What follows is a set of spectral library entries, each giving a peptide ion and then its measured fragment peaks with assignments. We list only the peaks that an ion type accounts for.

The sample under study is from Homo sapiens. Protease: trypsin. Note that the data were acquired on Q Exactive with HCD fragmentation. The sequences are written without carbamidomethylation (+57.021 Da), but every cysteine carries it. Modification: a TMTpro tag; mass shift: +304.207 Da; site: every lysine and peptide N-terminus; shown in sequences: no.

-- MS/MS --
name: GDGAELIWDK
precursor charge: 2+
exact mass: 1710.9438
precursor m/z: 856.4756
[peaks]
102.055 | 4 "Imm-E"; 159.091 | 6 "Imm-W"; 243.134 | 3 "internal EL"; 258.108 | 4 "internal GAE"; 305.214 | 36 "whole tag"; 334.240 | 4 "a1"; 362.235 | 14 "b1"; 371.192 | 5 "internal GAEL";
451.319 | 75 "y1"; 477.262 | 48 "b2"; 534.282 | 13 "b3"; 566.346 | 29 "y2"; 577.325 | 14 "a4"; 605.320 | 32 "b4"; 706.368 | 18 "a5"; 734.362 | 100 "b5";
752.425 | 47 "y3"; 819.453 | 16 "a6"; 829.438 | 3 "b6-H2O"; 847.447 | 100 "b6"; 865.509 | 12 "y4"; 932.540 | 11 "a7"; 960.530 | 49 "b7"; 978.594 | 7 "y5";
1235.689 | 5 "y8"; 1261.640 | 12 "b9"
Reliability: secure

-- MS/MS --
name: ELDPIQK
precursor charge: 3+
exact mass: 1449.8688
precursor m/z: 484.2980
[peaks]
101.071 | 5 "Imm-Q"; 183.149 | 18 "internal PI-CO"; 211.144 | 3 "internal PI"; 226.163 | 2 "y1^2"; 229.118 | 2 "internal LD"; 281.678 | 3 "y2-NH3^2"; 305.214 | 12 "whole tag"; 406.262 | 6 "a1";
434.257 | 35 "b1"; 451.320 | 30 "y1"; 519.346 | 4 "a2"; 529.330 | 3 "b2-H2O"; 547.341 | 20 "b2"; 561.369 | 5 "y2-H2O"; 562.351 | 16 "y2-NH3"; 579.378 | 27 "y2";
644.357 | 7 "b3-H2O"; 662.367 | 100 "b3"; 692.463 | 2 "y3"; 759.420 | 6 "b4"
Reliability: secure

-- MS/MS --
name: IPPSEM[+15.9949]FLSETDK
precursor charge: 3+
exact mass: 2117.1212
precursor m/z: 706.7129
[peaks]
102.055 | 11 "Imm-E"; 120.081 | 32 "Imm-F"; 185.092 | 5 "internal PS"; 189.087 | 3 "internal SE-CO"; 195.113 | 4 "internal PP"; 201.123 | 3 "internal LS"; 217.082 | 4 "internal SE"; 264.134 | 5 "internal PPS-H2O";
277.085 | 4 "internal EM[+15.9949]"; 282.144 | 7 "internal PPS"; 305.214 | 17 "whole tag"; 390.303 | 17 "a1"; 411.187 | 11 "internal PPSE"; 418.298 | 100 "b1"; 451.319 | 36 "y1"; 515.351 | 3 "b2";
558.222 | 18 "internal PPSEM[+15.9949]"; 566.346 | 16 "y2"; 667.393 | 16 "y3"; 681.425 | 6 "b4-H2O"; 699.435 | 6 "b4"; 796.437 | 6 "y4"; 828.477 | 16 "b5"; 865.457 | 3 "y5-H2O";
883.467 | 15 "y5"; 975.512 | 5 "b6"
Reliability: secure

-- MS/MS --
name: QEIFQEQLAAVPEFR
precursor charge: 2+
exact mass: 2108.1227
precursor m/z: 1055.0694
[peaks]
112.087 | 12 "Imm-R-NH3"; 120.081 | 31 "Imm-F"; 158.092 | 14 "y1-NH3"; 175.118 | 65 "y1"; 199.107 | 12 "internal PE-CO"; 227.102 | 26 "internal PE"; 240.097 | 11 "internal QE-H2O"; 258.108 | 16 "internal QE";
276.133 | 16 "internal FQ"; 305.159 | 17 "y2-NH3"; 305.213 | 43 "whole tag"; 322.186 | 100 "y2"; 374.169 | 11 "internal PEF"; 386.166 | 11 "internal QEQ"; 405.176 | 10 "internal FQE"; 405.277 | 17 "a1";
433.272 | 57 "b1"; 531.254 | 40 "y4-NH3"; 534.319 | 22 "a2"; 548.281 | 97 "y4"; 562.314 | 89 "b2"; 647.349 | 22 "y5"; 647.403 | 18 "a3"; 675.398 | 63 "b3";
718.387 | 20 "y6"; 789.425 | 27 "y7"; 822.466 | 38 "b4"; 902.509 | 17 "y8"; 950.524 | 24 "b5"; 1030.566 | 37 "y9"; 1079.570 | 20 "b6"; 1159.603 | 14 "y10";
1207.625 | 22 "b7"; 1287.664 | 19 "y11"; 1320.701 | 9 "b8"; 1434.734 | 33 "y12"; 1547.818 | 22 "y13"; 1676.866 | 17 "y14"; 1677.866 | 19 "y14 13C"
Reliability: secure

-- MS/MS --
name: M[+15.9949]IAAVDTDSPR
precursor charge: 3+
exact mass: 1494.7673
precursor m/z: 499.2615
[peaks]
158.092 | 11 "y1-NH3"; 175.119 | 37 "y1"; 242.150 | 15 "internal AAV"; 255.145 | 32 "y2-NH3"; 272.172 | 13 "y2"; 305.214 | 63 "whole tag"; 359.203 | 48 "y3"; 452.249 | 100 "b1";
474.230 | 9 "y4"; 501.335 | 11 "b2-CH4SO"; 537.340 | 12 "a2"; 565.333 | 54 "b2"; 572.372 | 14 "b3-CH4SO"; 575.278 | 30 "y5"; 636.370 | 21 "b3"; 690.304 | 32 "y6";
707.409 | 13 "b4"; 789.373 | 12 "y7"; 860.411 | 20 "y8"
Reliability: secure

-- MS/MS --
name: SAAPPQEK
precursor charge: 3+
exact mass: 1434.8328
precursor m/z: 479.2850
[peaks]
101.071 | 2 "Imm-Q"; 102.055 | 2 "Imm-E"; 167.118 | 2 "internal PP-CO"; 195.113 | 7 "internal PP"; 198.123 | 3 "internal PQ-CO"; 226.119 | 9 "internal PQ"; 226.163 | 1 "y1^2"; 281.680 | 2 "y2-H2O^2";
305.214 | 7 "whole tag"; 323.171 | 6 "internal PPQ"; 345.709 | 3 "y3-H2O^2"; 355.161 | 2 "internal PQE"; 364.252 | 2 "a1"; 392.246 | 23 "b1"; 394.727 | 3 "y4-NH3^2"; 403.241 | 7 "y4^2";
435.289 | 11 "a2"; 445.273 | 6 "b2-H2O"; 451.320 | 21 "y1"; 451.767 | 8 "y5^2"; 452.216 | 2 "internal PPQE"; 463.284 | 60 "b2"; 506.326 | 20 "a3"; 516.310 | 2 "b3-H2O";
534.321 | 100 "b3"; 562.352 | 4 "y2-H2O"; 580.363 | 21 "y2"; 690.411 | 2 "y3-H2O"; 691.395 | 9 "y3-NH3"; 708.421 | 7 "y3"; 787.462 | 1 "y4-H2O"; 805.474 | 12 "y4"
Reliability: secure